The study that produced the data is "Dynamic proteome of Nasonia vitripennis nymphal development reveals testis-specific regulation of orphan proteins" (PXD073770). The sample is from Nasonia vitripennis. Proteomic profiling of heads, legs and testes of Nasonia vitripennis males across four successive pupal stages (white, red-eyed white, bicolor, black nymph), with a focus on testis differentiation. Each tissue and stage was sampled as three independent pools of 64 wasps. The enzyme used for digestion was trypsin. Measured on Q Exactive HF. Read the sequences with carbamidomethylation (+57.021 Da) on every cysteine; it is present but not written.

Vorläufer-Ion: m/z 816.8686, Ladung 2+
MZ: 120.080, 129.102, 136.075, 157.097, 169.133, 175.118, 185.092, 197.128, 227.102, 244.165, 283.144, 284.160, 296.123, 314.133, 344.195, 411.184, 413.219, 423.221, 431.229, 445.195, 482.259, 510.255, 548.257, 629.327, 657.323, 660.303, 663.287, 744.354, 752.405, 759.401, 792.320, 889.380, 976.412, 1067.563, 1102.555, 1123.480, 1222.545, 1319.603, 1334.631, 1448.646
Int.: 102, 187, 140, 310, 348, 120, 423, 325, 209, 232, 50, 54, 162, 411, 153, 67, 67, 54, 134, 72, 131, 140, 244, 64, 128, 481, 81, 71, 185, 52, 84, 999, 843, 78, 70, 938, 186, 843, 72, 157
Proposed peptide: SPEPVFSPEDNVCR
Confidence in the match: near certain
Theoretical neutral mass: 1631.7250 Da | Precursor error: -1.4 ppm | Intensity explained: 87% | Organism: Nasonia vitripennis | Neutral mass: 1631.723 Da | Stretches of unproven order: S1-P2, N11-C13
Identified fragments: 120.080 (imm(F)), 157.097 (a2), 169.133 (int(PV-CO)), 175.118 (y1), 185.092 (b2), 197.128 (int(PV)), 227.102 (int(PE)), 296.123 (b3-H2O), 314.133 (b3), 344.195 (int(PVF)), 411.184 (b4), 423.221 (int(PEPV)), 431.229 (int(PVFS)), 445.195 (y7^2+), 482.259 (a5), 510.255 (b5), 548.257 (y4), 629.327 (a6), 657.323 (b6), 660.303 (y11^2+), 663.287 (y5), 744.354 (b7), 792.320 (y6), 889.380 (y7), 976.412 (y8), 1123.480 (y9), 1222.545 (y10), 1319.603 (y11), 1448.646 (y12)